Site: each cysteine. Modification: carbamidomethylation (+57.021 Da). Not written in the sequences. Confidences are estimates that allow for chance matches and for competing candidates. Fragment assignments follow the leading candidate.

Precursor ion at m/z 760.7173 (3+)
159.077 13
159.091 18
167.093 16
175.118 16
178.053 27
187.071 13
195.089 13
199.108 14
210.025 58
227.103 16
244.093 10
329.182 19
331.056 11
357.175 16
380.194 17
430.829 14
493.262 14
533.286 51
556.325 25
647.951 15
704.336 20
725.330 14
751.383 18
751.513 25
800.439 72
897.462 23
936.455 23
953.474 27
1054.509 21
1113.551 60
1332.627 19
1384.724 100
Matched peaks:
175.118,y1
533.286,y5
380.194,y7++
1054.509,y10
187.071,b2
244.093,b3
357.175,b4
1113.551,b11
159.077,a2
329.182,a4
167.093,int(GH-CO)
195.089,int(GH)
199.108,int(PE-CO)
227.103,int(PE)
Possible sequences: {"DAGLAVRDVSELTGHPEMLGGR": "firm"}
Molecular formula: C95H158N30O33S
Monoisotopic mass: 2279.1328 Da
Matched intensity: 36%
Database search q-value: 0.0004
Residues the ladder does not order: D1-A2, A5-E11, T13-H15, P16-E17, M18-G21

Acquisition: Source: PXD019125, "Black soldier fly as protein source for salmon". The sample was obtained from Salmo salar. Sample conditions: material: skin mucus; time: 7 weeks of feeding. Digest: trypsin. Setup: Q Exactive, HCD.